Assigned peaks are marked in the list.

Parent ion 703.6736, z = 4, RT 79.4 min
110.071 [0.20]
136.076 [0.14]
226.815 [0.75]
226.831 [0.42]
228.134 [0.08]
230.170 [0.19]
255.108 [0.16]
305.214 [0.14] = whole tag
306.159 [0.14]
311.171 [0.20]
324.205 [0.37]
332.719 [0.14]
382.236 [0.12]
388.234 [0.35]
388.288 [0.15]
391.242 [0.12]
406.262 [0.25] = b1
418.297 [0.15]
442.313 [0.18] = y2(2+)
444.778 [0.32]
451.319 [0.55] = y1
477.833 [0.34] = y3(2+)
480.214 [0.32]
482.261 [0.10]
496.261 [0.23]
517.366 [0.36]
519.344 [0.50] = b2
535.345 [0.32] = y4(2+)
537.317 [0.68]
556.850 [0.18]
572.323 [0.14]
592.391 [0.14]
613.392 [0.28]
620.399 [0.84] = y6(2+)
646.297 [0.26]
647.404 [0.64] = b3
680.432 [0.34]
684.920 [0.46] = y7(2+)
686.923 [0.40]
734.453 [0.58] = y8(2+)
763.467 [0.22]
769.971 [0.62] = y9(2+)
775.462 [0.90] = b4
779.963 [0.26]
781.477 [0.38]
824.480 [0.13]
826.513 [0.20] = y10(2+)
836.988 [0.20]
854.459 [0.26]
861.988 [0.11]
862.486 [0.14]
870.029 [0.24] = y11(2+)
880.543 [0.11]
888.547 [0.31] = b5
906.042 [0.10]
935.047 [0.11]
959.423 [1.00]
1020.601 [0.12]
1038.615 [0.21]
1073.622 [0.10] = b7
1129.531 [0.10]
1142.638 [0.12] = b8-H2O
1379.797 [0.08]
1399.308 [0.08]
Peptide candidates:
1) [TMTpro]-TLQQLNASIAVEGLDAK[TMTpro]K[TMTpro] (high)
Mods: a TMTpro tag on the N-terminus, a TMTpro tag on K17 and a TMTpro tag on K18 | Monoisotopic mass: 2810.6687 Da | Error: -1.2 ppm | Matched intensity: 40%
Looks chimeric with: [TMTpro]-LVYTVTGLPTDNPEMR (3+, m/z 704.04): y2 = 306.16 | b2 = 517.37 | y5 = 646.30 | b3 = 680.43 | b4 = 781.48 | b5 = 880.54 | y8 = 959.42 | b7 = 1038.62 | y10 = 1129.53

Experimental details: Digestion of the proteins employed trypsin. Analysis was carried out on Orbitrap Fusion Lumos.